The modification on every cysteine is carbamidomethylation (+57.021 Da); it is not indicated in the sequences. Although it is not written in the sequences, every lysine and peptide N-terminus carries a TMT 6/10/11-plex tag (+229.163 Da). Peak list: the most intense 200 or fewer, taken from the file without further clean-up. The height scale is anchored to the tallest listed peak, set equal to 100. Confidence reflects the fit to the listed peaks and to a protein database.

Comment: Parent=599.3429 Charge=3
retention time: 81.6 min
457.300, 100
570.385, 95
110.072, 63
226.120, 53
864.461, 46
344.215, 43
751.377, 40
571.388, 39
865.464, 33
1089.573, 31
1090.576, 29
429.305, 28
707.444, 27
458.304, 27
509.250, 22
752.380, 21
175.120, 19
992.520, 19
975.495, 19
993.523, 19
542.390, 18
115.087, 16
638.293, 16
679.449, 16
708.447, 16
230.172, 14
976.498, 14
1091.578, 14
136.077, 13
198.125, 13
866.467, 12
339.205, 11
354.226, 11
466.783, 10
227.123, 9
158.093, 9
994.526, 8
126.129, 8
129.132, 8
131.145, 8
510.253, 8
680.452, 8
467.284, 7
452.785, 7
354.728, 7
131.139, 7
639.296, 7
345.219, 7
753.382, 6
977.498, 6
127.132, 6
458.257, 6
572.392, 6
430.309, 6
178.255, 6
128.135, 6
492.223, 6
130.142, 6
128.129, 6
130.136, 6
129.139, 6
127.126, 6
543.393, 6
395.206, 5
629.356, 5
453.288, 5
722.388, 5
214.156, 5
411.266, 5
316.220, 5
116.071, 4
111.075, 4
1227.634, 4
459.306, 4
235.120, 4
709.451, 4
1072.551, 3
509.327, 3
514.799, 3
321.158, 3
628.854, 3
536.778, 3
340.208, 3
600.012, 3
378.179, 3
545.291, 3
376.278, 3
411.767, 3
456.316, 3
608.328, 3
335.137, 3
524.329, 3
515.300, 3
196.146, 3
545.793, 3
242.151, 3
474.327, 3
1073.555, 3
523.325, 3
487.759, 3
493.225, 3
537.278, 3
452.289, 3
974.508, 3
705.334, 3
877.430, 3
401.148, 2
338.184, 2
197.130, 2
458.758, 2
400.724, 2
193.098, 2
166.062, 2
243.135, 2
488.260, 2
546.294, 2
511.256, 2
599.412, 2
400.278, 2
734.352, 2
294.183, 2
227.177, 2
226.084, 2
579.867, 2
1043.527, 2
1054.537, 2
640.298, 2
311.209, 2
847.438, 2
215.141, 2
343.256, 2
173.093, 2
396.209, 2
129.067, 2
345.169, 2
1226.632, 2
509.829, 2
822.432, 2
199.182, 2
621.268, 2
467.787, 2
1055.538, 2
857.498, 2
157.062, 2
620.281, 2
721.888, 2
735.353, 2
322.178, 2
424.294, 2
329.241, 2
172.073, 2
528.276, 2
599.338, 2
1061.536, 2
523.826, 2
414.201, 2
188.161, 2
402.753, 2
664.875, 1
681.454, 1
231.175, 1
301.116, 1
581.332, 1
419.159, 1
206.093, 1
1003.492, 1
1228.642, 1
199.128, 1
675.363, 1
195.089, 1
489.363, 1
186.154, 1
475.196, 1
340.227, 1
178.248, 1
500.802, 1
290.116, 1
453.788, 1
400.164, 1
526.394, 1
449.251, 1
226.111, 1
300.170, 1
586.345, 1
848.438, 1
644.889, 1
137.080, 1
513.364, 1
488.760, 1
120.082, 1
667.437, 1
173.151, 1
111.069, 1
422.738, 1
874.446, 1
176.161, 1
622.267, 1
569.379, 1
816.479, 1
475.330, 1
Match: NLIHPQILENGYR - 99%
Modifications: only the fixed ones
Formula: C78[13C]4H131N22[15N]O22
Calculated mass: 1794.9944 Da
Matched intensity: 86%
Bond coverage: 12 of 12
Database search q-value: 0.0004
Source protein: Transcriptional regulator, MerR family (Dhaf_2524, B8FUD7)
Protein's organism: Desulfitobacterium hafniense
Neutral mass: 1795.007 Da
Residues whose order the peaks leave open: none
Fragment ions: immonium H (110.07), immonium H isotope (111.08), reporter (126.13), reporter (127.13), reporter (127.13), reporter (128.13), reporter (128.14), reporter (129.13), reporter (129.14), reporter (130.14), reporter (130.14), reporter (131.14), reporter (131.15), immonium Y (136.08), immonium Y isotope (137.08), y1-NH3 (158.09), internal NG (172.07), y1 (175.12), internal PQ-CO (198.13), internal PQ-CO isotope (199.13), internal LI-CO (199.18), internal QI-CO (214.16), internal LE-CO (215.14), internal PQ (226.12), internal PQ isotope (227.12), internal LI (227.18), tag ion (230.17), tag ion isotope (231.18), internal HP (235.12), internal QI (242.15), internal LE (243.14), internal ENG (301.12), a1 (316.22), y2-NH3 (321.16), internal NGY (335.14), y2 (338.18), internal PQI (339.21), internal PQI isotope (340.21), b1 (344.22), b1 isotope (345.22), b4^2 (354.23), b4^2 isotope (354.73), y3-NH3 (378.18), y3 (395.21), y3 isotope (396.21), b5^2 (402.75), internal LENG (414.20), a2 (429.31), a2 isotope (430.31), internal PQIL (452.29), b2 (457.30), b2 isotope (458.30), b2 2nd isotope (459.31), b6^2 (466.78), b6^2 isotope (467.28), b6^2 2nd isotope (467.79), y8-H2O^2 (487.76), y8-H2O^2 isotope (488.26), y8-H2O^2 2nd isotope (488.76), y4-NH3 (492.22), y4-NH3 isotope (493.23), y4 (509.25), y4 isotope (510.25), y4 2nd isotope (511.26), b7^2 (523.33), b7^2 isotope (523.83), y9-NH3^2 (536.78), y9-NH3^2 isotope (537.28), a3 (542.39), a3 isotope (543.39), y9^2 (545.29), y9^2 isotope (545.79), y9^2 2nd isotope (546.29), b3 (570.39), b3 isotope (571.39), b3 2nd isotope (572.39), b8^2 (579.87), internal PQILE (581.33), parent^3 (599.34), y5-H2O (620.28), y5-NH3 (621.27), y5-NH3 isotope (622.27), y5 (638.29), y5 isotope (639.30), y5 2nd isotope (640.30), a4 (679.45), a4 isotope (680.45), a4 2nd isotope (681.45), b4 (707.44), b4 isotope (708.45), b4 2nd isotope (709.45), y6-NH3 (734.35), y6-NH3 isotope (735.35), y6 (751.38), y6 isotope (752.38), y6 2nd isotope (753.38), y7-NH3 (847.44), y7-NH3 isotope (848.44), y7 (864.46), y7 isotope (865.46), y7 2nd isotope (866.47), y8-H2O (974.51), y8-NH3 (975.50), y8-NH3 isotope (976.50), y8-NH3 2nd isotope (977.50), y8 (992.52), y8 isotope (993.52), y8 2nd isotope (994.53), y9-NH3 (1072.55), y9-NH3 isotope (1073.56), y9 (1089.57), y9 isotope (1090.58), y9 2nd isotope (1091.58), y10 (1226.63)

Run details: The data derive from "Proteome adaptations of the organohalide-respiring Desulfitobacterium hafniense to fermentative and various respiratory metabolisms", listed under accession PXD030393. Sampled organism(s): Desulfitobacterium hafniense DCB-2. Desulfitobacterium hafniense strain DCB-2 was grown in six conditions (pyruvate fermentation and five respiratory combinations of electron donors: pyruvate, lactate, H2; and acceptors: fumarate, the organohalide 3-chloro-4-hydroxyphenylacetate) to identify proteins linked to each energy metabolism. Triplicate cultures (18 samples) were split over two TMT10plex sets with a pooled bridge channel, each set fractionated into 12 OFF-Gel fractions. The sample: strain: DCB-2; material: cells; extract: OFF-Gel peptide fraction; fraction: 09. Protease: trypsin. Data were collected with HCD fragmentation on Orbitrap Fusion Lumos.